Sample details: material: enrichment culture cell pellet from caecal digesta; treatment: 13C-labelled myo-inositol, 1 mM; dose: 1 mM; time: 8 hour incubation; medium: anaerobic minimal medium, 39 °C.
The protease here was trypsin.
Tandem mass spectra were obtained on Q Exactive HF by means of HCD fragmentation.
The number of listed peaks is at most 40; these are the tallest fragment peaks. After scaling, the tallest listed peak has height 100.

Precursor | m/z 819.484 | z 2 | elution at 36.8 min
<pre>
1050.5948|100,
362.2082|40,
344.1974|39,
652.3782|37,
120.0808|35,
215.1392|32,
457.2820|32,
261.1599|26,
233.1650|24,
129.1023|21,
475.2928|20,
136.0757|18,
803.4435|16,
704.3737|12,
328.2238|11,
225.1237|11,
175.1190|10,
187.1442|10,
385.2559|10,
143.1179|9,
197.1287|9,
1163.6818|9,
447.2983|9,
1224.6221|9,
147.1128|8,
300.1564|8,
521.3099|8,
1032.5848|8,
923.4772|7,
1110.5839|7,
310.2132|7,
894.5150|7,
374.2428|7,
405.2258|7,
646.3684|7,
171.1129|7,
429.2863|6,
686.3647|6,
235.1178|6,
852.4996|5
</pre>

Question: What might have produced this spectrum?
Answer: FITLIPTSLPHAVTK 99%

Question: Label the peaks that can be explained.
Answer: y10 1050.59; b3 362.21; b3-H2O 344.20; y6 652.38; immonium F 120.08; IT internal 215.14; b4-H2O 457.28; b2 261.16; a2 233.17; y1-H2O 129.10; b4 475.29; ITL internal 328.22; IT-CO internal 187.14; AV-CO internal 143.12; IT-H2O internal 197.13; y11 1163.68; a4 447.30; y1 147.11; y10-H2O 1032.58; ITL-H2O internal 310.21; PHAV internal 405.23; b12++ 646.37; AV internal 171.11; PH internal 235.12; y8 852.50

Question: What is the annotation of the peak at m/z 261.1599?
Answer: The m/z 261.1599 peak is b2, meaning the first 2 residues (FI), charge 1+.

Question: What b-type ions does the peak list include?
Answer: b2, b3, b4 and b12.

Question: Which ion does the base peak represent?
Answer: The peak at m/z 1050.5948 belongs to y10, i.e. the last 10 residues (PTSLPHAVTK), charge 1+.

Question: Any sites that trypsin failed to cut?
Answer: There are none.